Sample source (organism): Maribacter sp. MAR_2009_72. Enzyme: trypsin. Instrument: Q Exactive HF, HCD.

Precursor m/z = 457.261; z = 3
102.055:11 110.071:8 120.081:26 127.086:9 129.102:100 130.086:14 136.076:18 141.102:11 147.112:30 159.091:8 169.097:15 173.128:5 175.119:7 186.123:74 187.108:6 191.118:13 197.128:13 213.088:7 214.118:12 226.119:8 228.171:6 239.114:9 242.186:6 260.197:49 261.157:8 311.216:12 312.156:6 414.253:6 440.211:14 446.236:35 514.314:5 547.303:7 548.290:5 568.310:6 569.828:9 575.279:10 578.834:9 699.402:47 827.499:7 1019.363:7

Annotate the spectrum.
- imm. E, 102.06
- y1-H2O+, 129.10
- y1-NH3+, 130.09
- y1+, 147.11
- a2+, 186.12
- b2+, 214.12
- y2-H2O+, 242.19
- y2+, 260.20
- y8++, 414.25
- internal PGGLD, 440.21
- y10++, 514.31
- y11-H2O++, 569.83
- y11++, 578.83
- y7+, 699.40
- y8+, 827.50

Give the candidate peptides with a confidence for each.
* NVETVKPGGLDLK 99%

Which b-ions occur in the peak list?
b2.